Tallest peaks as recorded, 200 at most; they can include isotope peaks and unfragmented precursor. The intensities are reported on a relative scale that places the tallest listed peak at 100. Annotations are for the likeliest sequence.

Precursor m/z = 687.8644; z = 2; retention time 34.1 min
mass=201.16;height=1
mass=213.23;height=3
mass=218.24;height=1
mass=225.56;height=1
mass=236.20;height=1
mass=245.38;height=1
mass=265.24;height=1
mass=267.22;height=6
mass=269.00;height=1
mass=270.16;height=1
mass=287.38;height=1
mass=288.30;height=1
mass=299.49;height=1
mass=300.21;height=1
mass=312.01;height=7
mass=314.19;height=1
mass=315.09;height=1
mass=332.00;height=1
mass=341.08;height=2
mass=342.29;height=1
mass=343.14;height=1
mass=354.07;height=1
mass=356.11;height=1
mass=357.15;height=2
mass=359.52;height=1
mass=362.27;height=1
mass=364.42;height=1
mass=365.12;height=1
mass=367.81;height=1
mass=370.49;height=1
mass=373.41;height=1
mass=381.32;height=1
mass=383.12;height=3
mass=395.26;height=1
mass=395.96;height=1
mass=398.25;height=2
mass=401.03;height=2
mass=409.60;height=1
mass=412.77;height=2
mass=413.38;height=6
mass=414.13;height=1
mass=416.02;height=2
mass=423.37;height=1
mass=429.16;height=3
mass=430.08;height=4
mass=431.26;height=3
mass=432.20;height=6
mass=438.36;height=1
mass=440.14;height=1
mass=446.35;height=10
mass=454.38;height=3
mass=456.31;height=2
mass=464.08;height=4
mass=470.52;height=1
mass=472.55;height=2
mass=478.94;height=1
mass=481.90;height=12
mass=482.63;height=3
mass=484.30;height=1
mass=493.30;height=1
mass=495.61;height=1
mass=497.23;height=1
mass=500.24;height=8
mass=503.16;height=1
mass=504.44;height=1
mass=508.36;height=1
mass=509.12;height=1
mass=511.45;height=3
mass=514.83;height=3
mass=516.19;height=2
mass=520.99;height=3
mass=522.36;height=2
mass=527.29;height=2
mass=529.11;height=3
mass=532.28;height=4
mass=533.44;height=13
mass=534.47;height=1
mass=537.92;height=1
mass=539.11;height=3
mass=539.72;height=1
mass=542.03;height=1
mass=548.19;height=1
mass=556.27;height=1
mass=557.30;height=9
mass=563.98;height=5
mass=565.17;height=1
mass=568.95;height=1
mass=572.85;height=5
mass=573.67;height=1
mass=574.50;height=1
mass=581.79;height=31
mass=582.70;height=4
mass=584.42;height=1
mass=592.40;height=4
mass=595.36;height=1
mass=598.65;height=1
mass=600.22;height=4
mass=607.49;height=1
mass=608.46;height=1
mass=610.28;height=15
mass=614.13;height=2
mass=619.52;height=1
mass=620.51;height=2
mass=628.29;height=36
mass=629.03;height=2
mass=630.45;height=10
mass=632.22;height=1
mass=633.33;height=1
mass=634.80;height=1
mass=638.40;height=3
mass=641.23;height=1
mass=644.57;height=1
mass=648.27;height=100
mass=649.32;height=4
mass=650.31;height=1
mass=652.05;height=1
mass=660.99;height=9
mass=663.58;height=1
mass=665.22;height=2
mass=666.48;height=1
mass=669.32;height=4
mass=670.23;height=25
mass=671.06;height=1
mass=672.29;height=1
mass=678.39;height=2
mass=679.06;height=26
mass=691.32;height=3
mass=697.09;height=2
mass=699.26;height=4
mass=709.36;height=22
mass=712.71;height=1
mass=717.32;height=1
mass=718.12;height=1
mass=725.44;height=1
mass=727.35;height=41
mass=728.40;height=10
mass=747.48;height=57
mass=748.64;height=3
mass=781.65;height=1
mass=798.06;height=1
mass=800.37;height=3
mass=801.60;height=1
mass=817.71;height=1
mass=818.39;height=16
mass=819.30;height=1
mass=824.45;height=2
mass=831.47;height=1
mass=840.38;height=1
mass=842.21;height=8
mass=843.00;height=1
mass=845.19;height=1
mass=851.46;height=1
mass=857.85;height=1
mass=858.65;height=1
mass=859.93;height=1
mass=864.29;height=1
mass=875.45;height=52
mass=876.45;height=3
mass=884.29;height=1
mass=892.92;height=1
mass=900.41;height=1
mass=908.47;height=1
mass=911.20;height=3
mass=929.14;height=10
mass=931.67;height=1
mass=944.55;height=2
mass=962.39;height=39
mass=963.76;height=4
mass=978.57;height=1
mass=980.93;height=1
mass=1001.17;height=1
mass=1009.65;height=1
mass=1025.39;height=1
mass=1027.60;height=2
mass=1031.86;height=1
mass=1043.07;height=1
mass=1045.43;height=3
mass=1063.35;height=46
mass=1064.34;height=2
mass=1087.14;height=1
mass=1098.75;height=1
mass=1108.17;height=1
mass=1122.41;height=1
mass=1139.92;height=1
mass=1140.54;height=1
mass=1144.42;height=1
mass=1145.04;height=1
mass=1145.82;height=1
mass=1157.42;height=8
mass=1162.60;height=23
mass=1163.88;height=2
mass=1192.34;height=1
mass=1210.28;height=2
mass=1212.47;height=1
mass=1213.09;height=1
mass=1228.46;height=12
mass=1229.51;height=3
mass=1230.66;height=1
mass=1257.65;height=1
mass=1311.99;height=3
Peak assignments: 648.27 is y6 | 747.48 is y7 | 875.45 is y9 | 1063.35 is y11 | 727.35 is b8 | 962.39 is y10 | 628.29 is b7 | 581.79 is y12^2 | 679.06 is parent-H2O^2 | 1162.60 is y12 | 709.36 is b8-H2O | 818.39 is y8 | 610.28 is b7-H2O | 533.44 is y5 | 481.90 is y10^2 | 1228.46 is b13 | 446.35 is y4 | 728.40 is b8+i | 557.30 is b6 | 842.21 is b9 | 500.24 is b5 | 1157.42 is b12 | 312.01 is b3 | 413.38 is b4 | 649.32 is y6+i | 532.28 is y11^2 | 1045.43 is y11-H2O | 213.23 is b2 | 800.37 is y8-H2O | 876.45 is y9+i | 638.40 is y13^2 | 748.64 is y7+i | 1229.51 is b13+i | 1064.34 is y11+i | 819.30 is y8+i | 534.47 is y5+i
First choice: VLVTSGAVN(+0.98)SNNAK
How sure: 0.99
Modifications: deamidation on N9
Calculated mass: 1373.7151 Da
Bond coverage: 12 of 13
From protein: Aciniform spidroin 1A variant 1 (AcSp1A1, A0A8X6QUC5)
Measured neutral mass: 1373.714 Da

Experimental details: Sample origin: Nephila pilipes. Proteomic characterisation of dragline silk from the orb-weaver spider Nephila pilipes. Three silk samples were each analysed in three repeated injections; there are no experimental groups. The sample was digested using trypsin. Instrument | LTQ Orbitrap. Fragment m/z values are accurate only to about 0.5.